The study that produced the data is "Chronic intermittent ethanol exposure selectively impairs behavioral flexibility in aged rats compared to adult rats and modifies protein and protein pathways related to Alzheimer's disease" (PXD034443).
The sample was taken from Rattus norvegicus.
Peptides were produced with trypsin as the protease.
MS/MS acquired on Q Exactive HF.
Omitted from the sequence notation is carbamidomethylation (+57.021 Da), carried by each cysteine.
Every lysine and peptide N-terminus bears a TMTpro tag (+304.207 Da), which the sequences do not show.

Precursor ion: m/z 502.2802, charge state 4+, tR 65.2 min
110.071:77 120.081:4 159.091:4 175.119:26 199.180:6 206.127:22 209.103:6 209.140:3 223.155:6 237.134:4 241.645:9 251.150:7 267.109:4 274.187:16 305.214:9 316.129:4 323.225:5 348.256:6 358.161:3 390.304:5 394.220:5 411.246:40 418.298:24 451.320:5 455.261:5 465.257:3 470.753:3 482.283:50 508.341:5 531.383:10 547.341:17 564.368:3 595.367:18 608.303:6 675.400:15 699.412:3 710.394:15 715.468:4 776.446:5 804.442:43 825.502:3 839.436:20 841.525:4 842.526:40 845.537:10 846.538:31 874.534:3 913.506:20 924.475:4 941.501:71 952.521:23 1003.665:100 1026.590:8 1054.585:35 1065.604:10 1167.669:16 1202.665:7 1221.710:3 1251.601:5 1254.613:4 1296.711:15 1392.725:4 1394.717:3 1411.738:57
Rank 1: LEQEHLLEDIAHVR (99%)
Molecular formula: C82[13C]7H145N23[15N]2O27
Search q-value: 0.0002
Species: Rattus norvegicus
Precursor neutral mass: 2005.092 Da
Order not shown by the fragments: none
Matched peaks: 110.071 (Imm-H) | 941.501 (b5) | 1411.738 (b9) | 482.283 (y4) | 804.442 (b4) | 411.246 (y3) | 1054.585 (b6) | 175.119 (y1) | 418.298 (b1) | 952.521 (y8) | 206.127 (y3++) | 913.506 (a5) | 839.436 (y7) | 595.367 (y5) | 547.341 (b2) | 274.187 (y2) | 1167.669 (b7) | 710.394 (y6) | 675.400 (b3) | 1296.711 (b8) | 1065.604 (y9) | 241.645 (y4++) | 305.214 (cleaved tag) | 1026.590 (a6) | 1202.665 (y10) | 251.150 (internal HL) | 209.103 (internal AH) | 223.155 (internal HL-CO) | 776.446 (a4) | 394.220 (y3-NH3) | 390.304 (a1) | 924.475 (b5-NH3) | 237.134 (internal HV) | 267.109 (internal EH) | 358.161 (internal LED) | 209.140 (internal HV-CO) | 465.257 (y4-NH3) | 1394.717 (b9-NH3)